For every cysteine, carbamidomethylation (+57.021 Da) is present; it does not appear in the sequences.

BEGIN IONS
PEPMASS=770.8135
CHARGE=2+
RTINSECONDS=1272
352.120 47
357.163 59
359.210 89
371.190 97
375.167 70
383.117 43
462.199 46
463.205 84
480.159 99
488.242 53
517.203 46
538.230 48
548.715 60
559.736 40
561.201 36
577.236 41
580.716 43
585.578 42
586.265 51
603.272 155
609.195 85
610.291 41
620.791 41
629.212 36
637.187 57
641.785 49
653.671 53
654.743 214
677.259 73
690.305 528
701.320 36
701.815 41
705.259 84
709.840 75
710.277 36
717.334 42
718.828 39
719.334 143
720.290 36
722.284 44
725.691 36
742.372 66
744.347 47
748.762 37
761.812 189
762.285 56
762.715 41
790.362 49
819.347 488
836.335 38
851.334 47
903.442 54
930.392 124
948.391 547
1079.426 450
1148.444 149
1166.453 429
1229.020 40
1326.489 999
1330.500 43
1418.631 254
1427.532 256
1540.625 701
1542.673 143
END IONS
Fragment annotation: 357.163 is b3-H2O, 359.210 is y3, 375.167 is b3, 462.199 is b4, 480.159 is int TCSM, 488.242 is y4, 603.272 is y5, 654.743 is y11-H2O²⁺, 690.305 is y6, 705.259 is y12-H2O²⁺, 722.284 is b6, 761.812 is precursor-H2O²⁺, 819.347 is y7, 851.334 is b7, 930.392 is y8-H2O, 948.391 is y8, 1079.426 is y9, 1148.444 is y10-H2O, 1166.453 is y10, 1326.489 is y11, 1427.532 is y12, 1540.625 is precursor
Candidate: ITCSMEESDESPR, probability 0.99
Mods: only the fixed ones
Chemical formula: C59H97N17O27S2
Calculated monoisotopic mass: 1539.6181 Da
Precursor error: -3.7 ppm
Share of listed intensity explained: 70%
Measured neutral mass: 1539.612 Da

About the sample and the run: Proteins were digested with trypsin. MS instrument: timsTOF Pro.